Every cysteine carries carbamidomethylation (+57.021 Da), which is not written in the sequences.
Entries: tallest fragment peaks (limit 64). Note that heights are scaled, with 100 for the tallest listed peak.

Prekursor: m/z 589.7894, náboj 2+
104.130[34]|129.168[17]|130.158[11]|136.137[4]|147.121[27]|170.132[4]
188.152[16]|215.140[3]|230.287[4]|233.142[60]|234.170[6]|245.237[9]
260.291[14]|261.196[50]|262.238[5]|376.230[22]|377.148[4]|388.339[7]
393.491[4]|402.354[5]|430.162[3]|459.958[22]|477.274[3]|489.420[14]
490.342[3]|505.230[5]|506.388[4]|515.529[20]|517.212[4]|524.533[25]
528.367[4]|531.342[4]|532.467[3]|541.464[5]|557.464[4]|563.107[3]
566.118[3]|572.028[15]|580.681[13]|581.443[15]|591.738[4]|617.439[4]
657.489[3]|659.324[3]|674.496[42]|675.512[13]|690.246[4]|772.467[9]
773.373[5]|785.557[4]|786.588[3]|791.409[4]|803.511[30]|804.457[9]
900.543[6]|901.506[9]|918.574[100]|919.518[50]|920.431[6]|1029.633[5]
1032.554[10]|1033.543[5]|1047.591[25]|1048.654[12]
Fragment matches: [(690.246, "b6")]
Likeliest peptide: MEDEGQTKIK [low, 60%]
Measured neutral mass: 1177.564 Da

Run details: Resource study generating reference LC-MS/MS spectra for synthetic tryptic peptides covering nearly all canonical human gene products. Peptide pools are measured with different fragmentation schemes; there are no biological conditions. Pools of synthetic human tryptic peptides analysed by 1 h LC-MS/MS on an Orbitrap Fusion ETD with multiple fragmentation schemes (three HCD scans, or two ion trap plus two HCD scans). Experimental condition: run type: standard. The experiment used HCD for fragmentation. Sample: chemically synthesised peptides.